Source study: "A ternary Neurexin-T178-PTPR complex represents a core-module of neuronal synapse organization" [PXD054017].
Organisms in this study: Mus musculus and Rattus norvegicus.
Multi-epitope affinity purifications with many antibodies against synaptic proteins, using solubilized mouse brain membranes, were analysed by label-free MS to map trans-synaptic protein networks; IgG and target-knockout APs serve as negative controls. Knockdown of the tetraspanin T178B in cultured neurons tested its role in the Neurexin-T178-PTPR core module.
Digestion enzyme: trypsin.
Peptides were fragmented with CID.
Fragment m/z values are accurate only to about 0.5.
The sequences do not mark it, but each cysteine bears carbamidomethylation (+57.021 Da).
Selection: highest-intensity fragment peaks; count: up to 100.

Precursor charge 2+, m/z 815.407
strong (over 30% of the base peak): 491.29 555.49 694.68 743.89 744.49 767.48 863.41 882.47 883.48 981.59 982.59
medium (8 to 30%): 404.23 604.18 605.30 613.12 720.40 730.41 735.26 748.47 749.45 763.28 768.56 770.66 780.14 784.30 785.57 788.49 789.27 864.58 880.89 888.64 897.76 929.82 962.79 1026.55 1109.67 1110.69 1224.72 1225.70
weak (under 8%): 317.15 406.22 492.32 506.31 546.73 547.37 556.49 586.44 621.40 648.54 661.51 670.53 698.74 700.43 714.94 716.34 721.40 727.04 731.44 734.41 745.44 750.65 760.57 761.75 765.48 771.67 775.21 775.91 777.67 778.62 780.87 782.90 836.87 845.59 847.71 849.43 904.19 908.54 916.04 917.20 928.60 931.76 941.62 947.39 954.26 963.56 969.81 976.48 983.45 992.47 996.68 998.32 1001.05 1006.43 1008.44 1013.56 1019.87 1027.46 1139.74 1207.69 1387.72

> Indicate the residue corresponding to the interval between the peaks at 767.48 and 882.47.
Measured gap 114.99 versus residue mass 115.03: a match to aspartate (D).

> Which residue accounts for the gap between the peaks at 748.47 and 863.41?
With a residue mass of 115.03, aspartate (D) matches the gap of 114.94.

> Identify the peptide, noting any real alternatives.
(fo)-DVYDKVDYLSSLGK
ID confidence: 85%
Also possible: something unlisted [15%]

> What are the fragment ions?
y4 404.23 | y5 491.29 | y7 767.48 | y8 882.47 | y9 981.59 | y10 1109.67 | y10^2+ 555.49 | y11 1224.72 | y11^2+ 613.12 | y12 1387.72 | y12^2+ 694.68 | y13^2+ 743.89 | b3 406.22 | b6 748.47 | b7 863.41 | b8 1026.55 | y6-18 586.44 | y11-17 1207.69 | b6-18 730.41 | b8-18 1008.44 | a5 621.40 | a6 720.40 | y5 M+1 492.32 | y7 M+1 768.56 | b7 M+1 864.58 | y8 M+1 883.48 | y9 M+1 982.59 | b8 M+1 1027.46 | y10 M+1 1110.69 | y11 M+1 1225.70

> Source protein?
Flotillin-2 (Flot2, Q60634, Mus musculus), residues 156 to 169; number of other genes with the same peptide: 1.

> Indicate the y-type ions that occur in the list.
y4, y5, y7, y8, y9, y10, y11, y12 and y13.

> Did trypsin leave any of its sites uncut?
After K5; 1 in total.

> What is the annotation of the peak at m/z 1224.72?
The identity of the m/z 1224.72 peak is y11: the last 11 residues (DKVDYLSSLGK), charge 1+.